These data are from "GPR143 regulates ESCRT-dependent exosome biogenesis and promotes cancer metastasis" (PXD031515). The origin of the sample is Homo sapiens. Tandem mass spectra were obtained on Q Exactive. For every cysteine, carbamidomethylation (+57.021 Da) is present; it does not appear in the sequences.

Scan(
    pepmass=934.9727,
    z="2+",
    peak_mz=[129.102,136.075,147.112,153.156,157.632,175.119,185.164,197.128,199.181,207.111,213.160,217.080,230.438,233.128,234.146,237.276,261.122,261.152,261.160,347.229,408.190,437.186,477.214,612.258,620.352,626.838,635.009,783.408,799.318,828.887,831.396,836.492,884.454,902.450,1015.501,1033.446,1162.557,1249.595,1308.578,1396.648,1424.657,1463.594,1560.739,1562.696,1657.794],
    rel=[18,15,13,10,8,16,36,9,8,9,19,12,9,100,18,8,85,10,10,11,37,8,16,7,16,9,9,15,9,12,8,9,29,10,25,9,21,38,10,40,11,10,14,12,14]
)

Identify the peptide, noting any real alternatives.
#1 LVPYFSFMTYCLISK - firm

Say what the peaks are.
129.102 → y1-H2O
136.075 → immonium Y
147.112 → y1
185.164 → a2
213.160 → b2
234.146 → y2
347.229 → y3
408.190 → internal PYF
437.186 → internal YCL
620.352 → b5
783.408 → y6
828.887 → y13 2+
884.454 → y7
1015.501 → y8
1162.557 → y9
1249.595 → b10
1396.648 → y11